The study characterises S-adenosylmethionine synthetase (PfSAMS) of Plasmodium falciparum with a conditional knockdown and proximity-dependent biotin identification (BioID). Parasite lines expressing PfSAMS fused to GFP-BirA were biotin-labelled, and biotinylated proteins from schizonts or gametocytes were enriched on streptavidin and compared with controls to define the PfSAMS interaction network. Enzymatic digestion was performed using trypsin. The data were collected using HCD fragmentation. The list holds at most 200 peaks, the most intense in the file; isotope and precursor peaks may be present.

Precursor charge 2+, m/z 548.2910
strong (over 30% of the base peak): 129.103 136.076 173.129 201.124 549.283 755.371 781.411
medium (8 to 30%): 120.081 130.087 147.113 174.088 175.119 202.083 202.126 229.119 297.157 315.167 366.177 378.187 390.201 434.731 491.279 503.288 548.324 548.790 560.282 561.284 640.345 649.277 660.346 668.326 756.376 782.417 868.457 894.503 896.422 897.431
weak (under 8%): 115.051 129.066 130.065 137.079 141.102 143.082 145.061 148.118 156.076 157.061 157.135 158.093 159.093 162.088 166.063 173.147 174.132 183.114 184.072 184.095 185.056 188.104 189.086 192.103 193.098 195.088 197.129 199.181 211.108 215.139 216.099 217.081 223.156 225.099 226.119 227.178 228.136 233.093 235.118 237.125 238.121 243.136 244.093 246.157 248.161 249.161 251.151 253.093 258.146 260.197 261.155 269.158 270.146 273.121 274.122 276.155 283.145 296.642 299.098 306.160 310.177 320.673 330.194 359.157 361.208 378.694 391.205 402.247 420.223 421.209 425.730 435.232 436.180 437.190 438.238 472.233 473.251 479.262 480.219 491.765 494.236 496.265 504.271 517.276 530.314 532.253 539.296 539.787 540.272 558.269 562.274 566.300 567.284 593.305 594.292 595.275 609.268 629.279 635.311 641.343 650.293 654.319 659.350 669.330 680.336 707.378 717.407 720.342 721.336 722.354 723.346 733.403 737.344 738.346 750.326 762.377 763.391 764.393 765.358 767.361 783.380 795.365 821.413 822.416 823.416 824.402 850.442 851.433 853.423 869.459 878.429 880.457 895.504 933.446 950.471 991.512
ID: NSILTEQYK - 99%
Chemical formula: C48H78N12O17
Precursor error: +6.1 ppm
Backbone bonds with an ion: 7 of 8
Precursor neutral mass: 1094.567 Da
Stretches of unproven order: N1-S2
What each peak is: 147.113 [y1], 310.177 [y2], 438.238 [y3], 567.284 [y4], 668.326 [y5], 781.411 [y6], 894.503 [y7], 202.083 [b2], 315.167 [b3], 129.103 [y1-H2O], 130.087 [y1-NH3], 420.223 [y3-H2O], 421.209 [y3-NH3], 184.072 [b2-H2O], 185.056 [b2-NH3], 297.157 [b3-H2O], 174.088 [a2], 359.157 [TEQ internal], 136.076 [immonium Y], 137.079 [immonium Y 13C], 148.118 [y1 13C], 669.330 [y5 13C], 782.417 [y6 13C], 895.504 [y7 13C]